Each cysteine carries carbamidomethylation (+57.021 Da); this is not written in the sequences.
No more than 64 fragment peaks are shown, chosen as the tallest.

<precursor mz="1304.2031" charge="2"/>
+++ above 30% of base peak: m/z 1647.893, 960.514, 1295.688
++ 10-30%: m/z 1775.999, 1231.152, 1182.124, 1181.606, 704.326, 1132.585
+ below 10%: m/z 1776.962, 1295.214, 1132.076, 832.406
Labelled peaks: 1647.893 y16, 960.514 b8, 1295.688 y12, 1775.999 y17, 1231.152 b23++, 1181.606 b22++, 704.326 b6, 1132.585 b21++ 13C, 1295.214 parent-H2O++, 1132.076 b21++, 832.406 b7
Candidate: FLEENAKKPGVVTTASGLQYEVVK
Posterior probability: 90%
Mods: none | Formula: C118H191N29O37 | Monoisotopic mass: 2606.3956 Da | Mass error: -1.5 ppm | Matched intensity: 92% | Cleavages seen: 7 of 23 | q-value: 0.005 | Species: Pseudomonas putida | Observed mass: 2606.392 Da | Order taken from the database: F1-A6, P9-V12, T13-E21

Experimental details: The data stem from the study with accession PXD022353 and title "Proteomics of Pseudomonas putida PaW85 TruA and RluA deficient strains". Material from Pseudomonas putida KT2440 was analysed. Recorded for this sample: strain: PaW85 (KT2440 isogenic); material: whole cells; genotype: wild type; medium: M9 glucose + casamino acids; time: mid-log phase. The peptides result from digestion with trypsin. The peptides were measured on LTQ Orbitrap XL.